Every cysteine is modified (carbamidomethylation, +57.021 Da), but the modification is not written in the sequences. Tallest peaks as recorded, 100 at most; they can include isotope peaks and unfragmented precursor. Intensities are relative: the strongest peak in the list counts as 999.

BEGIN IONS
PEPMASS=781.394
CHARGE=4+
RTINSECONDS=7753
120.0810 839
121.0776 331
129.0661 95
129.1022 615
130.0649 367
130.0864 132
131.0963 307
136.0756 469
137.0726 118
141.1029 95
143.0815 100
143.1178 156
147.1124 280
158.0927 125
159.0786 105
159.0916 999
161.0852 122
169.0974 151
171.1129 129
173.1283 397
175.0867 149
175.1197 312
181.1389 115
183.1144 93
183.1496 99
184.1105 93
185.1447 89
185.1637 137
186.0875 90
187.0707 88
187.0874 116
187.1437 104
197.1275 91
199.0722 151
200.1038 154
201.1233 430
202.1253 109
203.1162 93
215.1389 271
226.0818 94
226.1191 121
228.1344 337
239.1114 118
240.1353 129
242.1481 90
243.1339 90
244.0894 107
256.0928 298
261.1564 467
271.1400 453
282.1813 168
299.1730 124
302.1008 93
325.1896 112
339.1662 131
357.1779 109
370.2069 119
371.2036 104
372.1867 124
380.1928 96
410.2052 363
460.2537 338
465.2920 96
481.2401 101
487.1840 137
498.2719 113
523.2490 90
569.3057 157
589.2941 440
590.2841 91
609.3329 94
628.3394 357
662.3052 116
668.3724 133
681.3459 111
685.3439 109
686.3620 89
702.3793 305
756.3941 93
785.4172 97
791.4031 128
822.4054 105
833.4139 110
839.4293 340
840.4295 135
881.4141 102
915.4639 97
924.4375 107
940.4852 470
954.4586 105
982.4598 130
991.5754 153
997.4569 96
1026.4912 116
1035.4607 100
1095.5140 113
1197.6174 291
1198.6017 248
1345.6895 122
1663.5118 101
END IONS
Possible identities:
* AAQAGVAVGDWVLSIDGENAGSLTHIEAQNK at M+1 85%
Formula: C134H213N39O47
Share of listed intensity explained: 38%
Bond coverage: 14 of 30
Source protein: PDZ and LIM domain protein 7 (PDLIM7, Q9NR12)
Residues: 39-69
Organism: Homo sapiens
Precursor neutral mass: 3121.547 Da (M+1 peak)
Residues the ladder does not order: A4-V6, G9-W11, V12-A20, G21-L23, A28-Q29
What each peak is: 129.1022: y1-H2O; 130.0864: y1-NH3; 143.0815: b2; 147.1124: y1; 159.0916: imm(W); 228.1344: int AGV; 261.1564: y2; 271.1400: b3; 299.1730: int AGVA; 302.1008: int DGE; 371.2036: y3-H2O; 372.1867: y3-NH3; 380.1928: int HIE; 460.2537: y4; 481.2401: b6-NH3; 498.2719: b6; 569.3057: b7; 589.2941: y5; 668.3724: b8; 685.3439: y6-NH3; 702.3793: y6; 822.4054: b10-H2O; 839.4293: y7; 840.4295: y7 iso1; 940.4852: y8; 1026.4912: b11; 1197.6174: y11

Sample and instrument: In terms of species, the sample is from Homo sapiens. Experimental condition: strain: primary fibroblasts; material: cell pellet; genotype: wild type; time: 1 day of labeling; growth state: confluent quiescent. Protease: trypsin. Fragmentation = HCD.